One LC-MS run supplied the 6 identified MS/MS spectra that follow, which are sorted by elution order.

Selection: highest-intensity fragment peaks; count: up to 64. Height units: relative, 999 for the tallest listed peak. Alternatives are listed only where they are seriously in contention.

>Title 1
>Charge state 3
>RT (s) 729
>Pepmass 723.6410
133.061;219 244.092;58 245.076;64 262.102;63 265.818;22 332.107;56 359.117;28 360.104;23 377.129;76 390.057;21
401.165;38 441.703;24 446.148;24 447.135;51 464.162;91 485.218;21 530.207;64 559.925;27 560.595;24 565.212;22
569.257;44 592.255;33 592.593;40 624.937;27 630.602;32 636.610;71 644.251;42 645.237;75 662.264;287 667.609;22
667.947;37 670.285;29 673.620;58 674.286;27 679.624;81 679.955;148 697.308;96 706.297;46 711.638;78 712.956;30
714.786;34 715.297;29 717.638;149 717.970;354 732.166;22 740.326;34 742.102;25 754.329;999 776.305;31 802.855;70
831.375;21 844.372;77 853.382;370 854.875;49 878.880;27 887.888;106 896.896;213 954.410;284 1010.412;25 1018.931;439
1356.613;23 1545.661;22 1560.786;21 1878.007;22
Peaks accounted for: 133.061 y1, 244.092 y2-H2O, 245.076 y2-NH3, 262.102 y2, 332.107 int SDE, 359.117 y3-H2O, 360.104 y3-NH3, 377.129 y3, 401.165 int AAEE, 441.703 b8++, 446.148 y4-H2O, 447.135 y4-NH3, 464.162 y4, 485.218 b9++, 530.207 int PTSDE, 565.212 y5, 644.251 y12++, 645.237 y6-NH3, 662.264 y6, 697.308 b13++, 717.638 parent-H2O+++, 717.970 parent-NH3+++, 754.329 b14++, 776.305 y7, 802.855 b15++, 844.372 b16-H2O++, 853.382 b16++, 887.888 b17-H2O++, 896.896 b17++, 954.410 b18++, 1010.412 b19-NH3++, 1018.931 b19++
Call: RHSTAAEESEHSANPTSDEN (0.90)
Molecular formula: C84H129N29O39

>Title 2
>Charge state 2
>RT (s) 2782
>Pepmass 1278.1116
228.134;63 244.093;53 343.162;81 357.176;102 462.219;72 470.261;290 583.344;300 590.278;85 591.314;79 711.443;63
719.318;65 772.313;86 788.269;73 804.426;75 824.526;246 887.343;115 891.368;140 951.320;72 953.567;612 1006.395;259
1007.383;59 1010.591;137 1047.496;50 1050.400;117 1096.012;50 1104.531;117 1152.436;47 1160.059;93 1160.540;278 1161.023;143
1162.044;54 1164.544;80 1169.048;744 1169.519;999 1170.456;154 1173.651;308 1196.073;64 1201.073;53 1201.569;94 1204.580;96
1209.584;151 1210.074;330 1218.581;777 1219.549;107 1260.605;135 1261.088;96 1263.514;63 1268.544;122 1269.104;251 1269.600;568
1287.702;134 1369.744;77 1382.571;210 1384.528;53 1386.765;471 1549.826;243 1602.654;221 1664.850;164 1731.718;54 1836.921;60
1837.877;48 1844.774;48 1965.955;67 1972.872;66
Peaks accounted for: 228.134 b2, 244.093 int NE, 343.162 int NEV, 357.176 b3, 462.219 y4, 470.261 b4, 583.344 b5, 590.278 y5, 711.443 b6, 719.318 y6, 824.526 b7, 891.368 y8, 953.567 b8, 1006.395 y9, 1010.591 b9, 1047.496 b18++, 1096.012 b19-NH3++, 1104.531 b19++, 1152.436 y10-NH3, 1160.540 b20-NH3++, 1164.544 y20++, 1169.048 b20++, 1173.651 b10, 1209.584 b21-H2O++, 1210.074 b21-NH3++, 1218.581 b21++, 1269.104 parent-H2O++, 1269.600 parent-NH3++, 1287.702 b11, 1369.744 b12-NH3, 1382.571 y12, 1386.765 b12, 1549.826 b13, 1602.654 y14, 1664.850 b14, 1844.774 y16, 1965.955 b17, 1972.872 y17
Call: NIELIKLEGYNVYDGDEQNEVT (0.99)
Molecular formula: C111H171N27O42

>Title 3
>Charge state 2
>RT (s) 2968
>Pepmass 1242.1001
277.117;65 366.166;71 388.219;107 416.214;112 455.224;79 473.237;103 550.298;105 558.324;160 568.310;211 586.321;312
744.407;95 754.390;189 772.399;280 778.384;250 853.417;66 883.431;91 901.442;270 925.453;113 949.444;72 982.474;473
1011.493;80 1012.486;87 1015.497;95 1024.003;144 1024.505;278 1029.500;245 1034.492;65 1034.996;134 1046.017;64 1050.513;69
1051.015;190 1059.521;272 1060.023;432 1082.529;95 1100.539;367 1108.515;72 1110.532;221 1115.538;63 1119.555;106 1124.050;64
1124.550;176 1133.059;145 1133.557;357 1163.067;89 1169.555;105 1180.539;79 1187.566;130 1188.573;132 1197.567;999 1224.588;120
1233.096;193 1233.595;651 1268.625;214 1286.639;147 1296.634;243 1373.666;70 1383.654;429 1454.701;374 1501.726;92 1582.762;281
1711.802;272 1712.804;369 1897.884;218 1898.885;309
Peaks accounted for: 277.117 int FE, 366.166 y3, 388.219 a5, 416.214 b5, 455.224 b6-H2O, 473.237 b6, 558.324 a7, 568.310 b7-H2O, 586.321 b7, 744.407 a8, 754.390 b8-H2O, 772.399 b8, 778.384 y7, 883.431 b9-H2O, 901.442 b9, 925.453 y8, 949.444 y17++, 982.474 y9, 1011.493 b10-H2O, 1015.497 b20-NH3++, 1024.003 b20++, 1024.505 b20++ M+1, 1029.500 b10, 1034.492 y19++, 1034.996 y19++ M+1, 1050.513 b21-H2O++, 1051.015 b21-NH3++, 1059.521 b21++, 1060.023 b21++ M+1, 1082.529 b11-H2O, 1100.539 b11, 1110.532 y10, 1119.555 y21++, 1124.050 b22-H2O++, 1124.550 b22-NH3++, 1133.059 b22++, 1133.557 b22++ M+1, 1163.067 y22++, 1169.555 b12-H2O, 1180.539 y11-NH3, 1187.566 b12, 1188.573 b23-H2O++, 1197.567 y11, 1233.096 parent-H2O++, 1233.595 parent-NH3++, 1268.625 b13-H2O, 1286.639 b13, 1296.634 y12, 1373.666 b14, 1383.654 y13, 1454.701 y14, 1501.726 b15, 1582.762 y15, 1711.802 y16, 1712.804 y16 M+1, 1897.884 y17, 1898.885 y17 M+1
Call: ASSGLGLWEQASVSQGFRNAAFEA (0.99)
Molecular formula: C109H163N31O36

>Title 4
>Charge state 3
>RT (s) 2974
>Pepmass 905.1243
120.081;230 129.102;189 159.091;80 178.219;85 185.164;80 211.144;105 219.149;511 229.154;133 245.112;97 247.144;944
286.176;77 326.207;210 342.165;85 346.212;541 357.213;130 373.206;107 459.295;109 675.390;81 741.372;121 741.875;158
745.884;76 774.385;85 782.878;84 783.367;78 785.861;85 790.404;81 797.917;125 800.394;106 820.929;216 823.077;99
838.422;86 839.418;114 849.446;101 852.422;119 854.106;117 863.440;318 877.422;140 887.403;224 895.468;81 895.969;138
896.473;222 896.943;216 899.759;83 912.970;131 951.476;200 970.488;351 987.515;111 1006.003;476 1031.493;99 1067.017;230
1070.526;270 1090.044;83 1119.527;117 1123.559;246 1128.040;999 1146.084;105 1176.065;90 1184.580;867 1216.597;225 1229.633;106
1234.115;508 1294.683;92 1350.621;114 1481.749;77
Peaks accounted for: 120.081 imm. F, 219.149 a2, 247.144 b2, 286.176 int IAT, 346.212 b3, 459.295 b4, 741.372 y13++, 741.875 y13++ M+1, 797.917 y14++, 823.077 y22+++, 863.440 y15++, 912.970 y16++, 970.488 y17++, 987.515 y8, 1006.003 y18++, 1070.526 y19++, 1119.527 b10, 1128.040 y20++, 1176.065 y21-NH3++, 1184.580 y21++, 1234.115 y22++, 1481.749 y13
Call: VFVLDEADVMIATQGHQDQSIRIQ (0.90)
Molecular formula: C117H189N33O39S

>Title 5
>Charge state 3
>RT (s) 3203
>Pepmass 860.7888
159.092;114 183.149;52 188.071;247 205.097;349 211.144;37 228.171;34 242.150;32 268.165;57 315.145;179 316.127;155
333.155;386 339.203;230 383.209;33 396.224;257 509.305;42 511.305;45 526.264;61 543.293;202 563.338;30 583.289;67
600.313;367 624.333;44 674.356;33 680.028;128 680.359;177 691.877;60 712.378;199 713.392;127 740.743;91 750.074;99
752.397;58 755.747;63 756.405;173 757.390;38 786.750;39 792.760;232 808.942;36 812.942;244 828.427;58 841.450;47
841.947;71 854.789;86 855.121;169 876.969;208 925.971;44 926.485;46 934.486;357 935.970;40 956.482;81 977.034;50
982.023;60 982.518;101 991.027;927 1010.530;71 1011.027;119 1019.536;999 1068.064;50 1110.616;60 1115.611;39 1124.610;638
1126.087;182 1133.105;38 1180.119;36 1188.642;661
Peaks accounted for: 159.092 imm. W, 183.149 int PL-CO, 205.097 y1, 211.144 int PL, 228.171 int VK, 242.150 int QL, 268.165 int IGP, 315.145 y2-H2O, 316.127 y2-NH3, 333.155 y2, 339.203 int PLQ, 383.209 b3, 396.224 int GPLQ, 511.305 b4, 526.264 y4-NH3, 543.293 y4, 583.289 y5-NH3, 600.313 y5, 691.877 b11++, 713.392 y6, 756.405 b12++, 812.942 b13++, 828.427 y7, 841.450 b14++, 841.947 b14++ M+1, 854.789 parent-H2O+++, 855.121 parent-NH3+++, 876.969 b15++, 925.971 b16-NH3++, 934.486 b16++, 956.482 y9, 982.023 b17-H2O++, 982.518 b17-NH3++, 991.027 b17++, 1010.530 b18-H2O++, 1011.027 b18-NH3++, 1019.536 b18++, 1068.064 b19++, 1115.611 b20-H2O++, 1124.610 b20++, 1180.119 b21-NH3++, 1188.642 b21++
Call: WPVKPFQLKEEELGADIGPLQW (0.99)
Molecular formula: C123H182N28O33

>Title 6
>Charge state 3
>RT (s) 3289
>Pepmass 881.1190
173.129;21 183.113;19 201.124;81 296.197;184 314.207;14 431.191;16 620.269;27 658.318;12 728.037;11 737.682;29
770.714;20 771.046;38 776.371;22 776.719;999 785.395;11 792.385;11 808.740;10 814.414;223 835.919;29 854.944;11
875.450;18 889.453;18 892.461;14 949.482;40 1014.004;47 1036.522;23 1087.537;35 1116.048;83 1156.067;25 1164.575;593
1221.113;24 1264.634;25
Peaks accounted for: 173.129 a2, 183.113 b2-H2O, 201.124 b2, 296.197 b3-H2O, 314.207 b3, 431.191 int PGFE, 620.269 y6, 658.318 int PGFENL, 776.371 y7, 776.719 y21+++, 785.395 y14++, 814.414 y22+++, 835.919 y15++, 875.450 parent-NH3+++, 889.453 y8, 892.461 y16++, 949.482 y17++, 1014.004 y18++, 1036.522 y9, 1087.537 y19++, 1116.048 y20++, 1156.067 y21-NH3++, 1164.575 y21++, 1221.113 y22++, 1264.634 y23++
Call: LSLPGFENLTAGYNKFLRPNFGGE (0.99)
Molecular formula: C122H181N31O35

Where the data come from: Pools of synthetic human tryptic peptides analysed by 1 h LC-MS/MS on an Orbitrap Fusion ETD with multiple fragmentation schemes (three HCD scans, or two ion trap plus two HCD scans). Sample conditions: run type: standard. Peptide fragmentation: HCD. Origin: chemical peptide synthesis.